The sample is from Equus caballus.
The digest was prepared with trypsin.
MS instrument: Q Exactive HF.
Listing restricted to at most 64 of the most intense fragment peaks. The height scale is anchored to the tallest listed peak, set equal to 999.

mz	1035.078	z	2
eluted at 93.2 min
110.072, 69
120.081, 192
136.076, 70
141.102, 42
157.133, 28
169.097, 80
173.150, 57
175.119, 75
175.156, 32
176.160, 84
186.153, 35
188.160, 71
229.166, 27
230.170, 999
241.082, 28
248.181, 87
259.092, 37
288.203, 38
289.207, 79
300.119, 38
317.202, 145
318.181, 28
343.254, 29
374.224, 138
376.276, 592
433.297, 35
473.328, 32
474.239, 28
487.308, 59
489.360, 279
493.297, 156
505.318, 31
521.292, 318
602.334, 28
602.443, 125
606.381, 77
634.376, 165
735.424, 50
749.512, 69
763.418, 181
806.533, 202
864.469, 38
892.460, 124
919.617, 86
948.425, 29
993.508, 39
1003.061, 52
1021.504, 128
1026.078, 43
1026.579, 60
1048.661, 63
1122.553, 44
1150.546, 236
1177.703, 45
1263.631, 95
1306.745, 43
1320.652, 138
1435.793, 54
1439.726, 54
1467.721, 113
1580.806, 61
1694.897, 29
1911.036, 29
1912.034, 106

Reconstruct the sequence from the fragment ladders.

The precursor ion at m/z 1035.078 carries charge 2+, so its neutral mass is 2068.141 Da.

y ions, from the C-terminus, starting at water plus a proton (19.018):
y1 376.276: +357.258 = K(+229.16)
y2 489.360: +113.084 = L/I
y3 602.443: +113.083 = L/I
y4 749.512: +147.069 = F
y5 806.533: +57.021 = G
y6 919.617: +113.084 = L/I
y7 1048.661: +129.044 = E
y8 1177.703: +129.042 = E
y9 1306.745: +129.042 = E
y10 1435.793: +129.048 = E
How far from the last y ion to MH+? 633.36 = a gap, not read here

Start at 1.007 (a proton) and follow the b series from the N-terminus:
b1 317.202: +316.195 = S with the terminal +229.16
b2 374.224: +57.022 = G
b3 521.292: +147.068 = F
b4 634.376: +113.084 = L/I
b5 763.418: +129.042 = E
b6 892.460: +129.042 = E
b7 1021.504: +129.044 = E
b8 1150.546: +129.042 = E
b9 1263.631: +113.085 = L/I
b10 1320.652: +57.021 = G
b11 1467.721: +147.069 = F
b12 1580.806: +113.085 = L/I
From: last b ion; to: whole peptide (MH+ - H2O); difference: 470.33 = perhaps K(+229.16) + L/I (order unknown)

The matching peptide is (tmt)-SGFIEEEELGFILK(tmt); 2068.150 Da is its calculated mass. The mass differences alone cannot distinguish L from I.

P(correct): 0.99
Labelled peaks: 120.081 (F immonium); 230.170 (cleaved tag); 241.082 (int. EE-H2O); 259.092 (int. EE); 289.207 (a1); 317.202 (b1); 318.181 (int. GFI); 374.224 (b2); 376.276 (y1); 489.360 (y2); 493.297 (a3); 521.292 (b3); 602.443 (y3); 606.381 (a4); 634.376 (b4); 735.424 (a5); 749.512 (y4); 763.418 (b5); 806.533 (y5); 864.469 (a6); 892.460 (b6); 919.617 (y6); 993.508 (a7); 1021.504 (b7); 1026.078 (p-H2O(2+)); 1026.579 (p-H2O(2+) isotope); 1048.661 (y7); 1122.553 (a8); 1150.546 (b8); 1177.703 (y8); 1263.631 (b9); 1306.745 (y9); 1320.652 (b10); 1435.793 (y10); 1439.726 (a11); 1467.721 (b11); 1580.806 (b12)